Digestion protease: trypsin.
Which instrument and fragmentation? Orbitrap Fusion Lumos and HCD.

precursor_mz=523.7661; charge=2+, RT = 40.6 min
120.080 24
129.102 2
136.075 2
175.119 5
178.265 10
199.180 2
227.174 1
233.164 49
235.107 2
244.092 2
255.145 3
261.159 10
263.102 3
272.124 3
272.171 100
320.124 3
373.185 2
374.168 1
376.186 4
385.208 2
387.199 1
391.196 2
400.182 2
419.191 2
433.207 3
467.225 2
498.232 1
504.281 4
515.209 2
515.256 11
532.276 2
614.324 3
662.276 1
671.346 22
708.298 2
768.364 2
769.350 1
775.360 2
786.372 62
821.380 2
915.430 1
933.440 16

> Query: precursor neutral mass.
Take the m/z, subtract 1.00728, multiply what remains by 2, and you get 1045.518 Da.

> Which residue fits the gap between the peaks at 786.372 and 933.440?
The gap is 147.068, which matches phenylalanine (F), residue mass 147.068.

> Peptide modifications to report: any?
No, nothing to report.

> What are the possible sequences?
* LFDGVQDPR (near certain, 99%)

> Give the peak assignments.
[(175.119, "y1"), (272.171, "y2"), (387.199, "y3"), (515.256, "y4"), (614.324, "y5"), (671.346, "y6"), (786.372, "y7"), (933.440, "y8"), (467.225, "y8 2+"), (261.159, "b2"), (376.186, "b3"), (433.207, "b4"), (532.276, "b5"), (775.360, "b7"), (255.145, "y2-NH3"), (498.232, "y4-NH3"), (768.364, "y7-H2O"), (769.350, "y7-NH3"), (915.430, "y8-H2O"), (233.164, "a2"), (504.281, "a5"), (235.107, "int FD-CO"), (244.092, "int QD"), (263.102, "int FD"), (272.124, "int DGV"), (320.124, "int FDG"), (400.182, "int DGVQ"), (419.191, "int FDGV"), (120.080, "imm F")]